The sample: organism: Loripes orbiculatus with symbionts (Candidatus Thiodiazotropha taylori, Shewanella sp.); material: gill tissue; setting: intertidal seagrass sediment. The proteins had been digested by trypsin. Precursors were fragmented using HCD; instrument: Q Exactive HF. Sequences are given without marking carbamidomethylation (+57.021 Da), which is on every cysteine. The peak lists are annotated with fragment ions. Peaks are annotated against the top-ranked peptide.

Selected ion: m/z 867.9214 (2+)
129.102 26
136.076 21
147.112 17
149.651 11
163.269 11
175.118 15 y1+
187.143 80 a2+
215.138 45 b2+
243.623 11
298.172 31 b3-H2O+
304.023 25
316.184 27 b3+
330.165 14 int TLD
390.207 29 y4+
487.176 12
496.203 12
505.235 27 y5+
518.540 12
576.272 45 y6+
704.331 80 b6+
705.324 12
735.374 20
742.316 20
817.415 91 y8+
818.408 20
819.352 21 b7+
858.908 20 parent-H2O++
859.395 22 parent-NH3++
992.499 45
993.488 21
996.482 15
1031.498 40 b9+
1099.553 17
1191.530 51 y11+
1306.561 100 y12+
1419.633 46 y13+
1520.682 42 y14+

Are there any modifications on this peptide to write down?
No.

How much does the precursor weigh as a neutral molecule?
The neutral mass is 1733.828 Da, from (m/z − 1.00728) × 2.

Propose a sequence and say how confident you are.
TITLDCDVIQADGGTR
Reliability: very strong
Next best: none